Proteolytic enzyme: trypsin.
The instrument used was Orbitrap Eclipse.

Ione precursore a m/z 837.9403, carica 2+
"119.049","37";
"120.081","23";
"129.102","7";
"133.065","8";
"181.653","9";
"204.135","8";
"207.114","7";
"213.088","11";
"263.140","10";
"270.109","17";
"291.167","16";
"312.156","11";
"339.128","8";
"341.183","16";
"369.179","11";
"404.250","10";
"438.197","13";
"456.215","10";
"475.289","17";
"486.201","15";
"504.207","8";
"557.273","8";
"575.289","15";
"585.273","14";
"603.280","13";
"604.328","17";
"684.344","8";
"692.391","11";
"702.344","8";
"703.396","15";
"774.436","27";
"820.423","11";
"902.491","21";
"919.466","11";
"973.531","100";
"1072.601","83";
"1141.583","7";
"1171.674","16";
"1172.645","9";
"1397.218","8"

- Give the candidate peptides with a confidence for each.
  FSGPDVVAQAVEALSGK
ID confidence: 99%

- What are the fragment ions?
  204.14: y2, 291.17: y3, 404.25: y4, 475.29: y5, 604.33: y6, 703.40: y7, 774.44: y8, 902.49: y9, 973.53: y10, 1072.60: y11, 1171.67: y12, 692.39: y14 2+, 504.21: b5, 603.28: b6, 702.34: b7, 129.10: y1-H2O, 486.20: b5-H2O, 585.27: b6-H2O, 684.34: b7-H2O, 207.11: a2, 213.09: int. PD, 270.11: int. GPD, 312.16: int. PDV, 369.18: int. GPDV, 120.08: immonium F

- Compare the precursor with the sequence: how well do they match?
  The error is +2.1 ppm, given a calculated m/z of 837.9385.

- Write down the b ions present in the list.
  b5, b6 and b7.